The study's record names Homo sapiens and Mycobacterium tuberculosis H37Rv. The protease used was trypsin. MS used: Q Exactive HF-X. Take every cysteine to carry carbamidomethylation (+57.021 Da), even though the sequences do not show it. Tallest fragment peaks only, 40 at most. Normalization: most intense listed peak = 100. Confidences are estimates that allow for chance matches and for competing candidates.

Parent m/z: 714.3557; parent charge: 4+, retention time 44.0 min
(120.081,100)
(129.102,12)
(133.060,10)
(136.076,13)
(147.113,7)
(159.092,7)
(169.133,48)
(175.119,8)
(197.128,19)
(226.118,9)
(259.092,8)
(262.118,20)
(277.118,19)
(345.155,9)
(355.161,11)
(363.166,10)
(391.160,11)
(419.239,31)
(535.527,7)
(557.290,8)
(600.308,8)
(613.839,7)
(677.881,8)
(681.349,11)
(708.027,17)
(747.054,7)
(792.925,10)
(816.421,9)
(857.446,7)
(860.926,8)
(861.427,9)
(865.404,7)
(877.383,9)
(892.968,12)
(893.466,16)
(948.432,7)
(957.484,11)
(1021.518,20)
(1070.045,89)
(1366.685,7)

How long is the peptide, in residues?
26 residues.

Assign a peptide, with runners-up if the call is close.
{"GGFEEPVPGAEAETEKLPTQRPDFPR": "very strong"}

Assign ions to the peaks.
ion	m/z
imm F	120.081
int. PV-CO	169.133
y1	175.119
int. PV	197.128
int. PGA	226.118
int. EE	259.092
b3	262.118
int. FE	277.118
int. PGAE	355.161
a4	363.166
b4	391.160
y3	419.239
y9^2+	557.290
y10^2+	613.839
y11^2+	677.881
y18^3+	681.349
y13^2+	792.925
y14^2+	857.446
y15^2+	892.968
y15^2+ isotope	893.466
y16^2+	957.484
y18^2+	1021.518
y19^2+	1070.045

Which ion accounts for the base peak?
The peak at m/z 120.081 comes from imm F, that is, the immonium ion of phenylalanine.

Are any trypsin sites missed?
The chain stayed uncut after K16, which makes 1.

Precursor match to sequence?
Error +0.1 ppm vs. calculated m/z 714.3556.

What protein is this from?
Probable conserved membrane protein (Rv0227c, P96409, Mycobacterium tuberculosis), residues 364 to 389.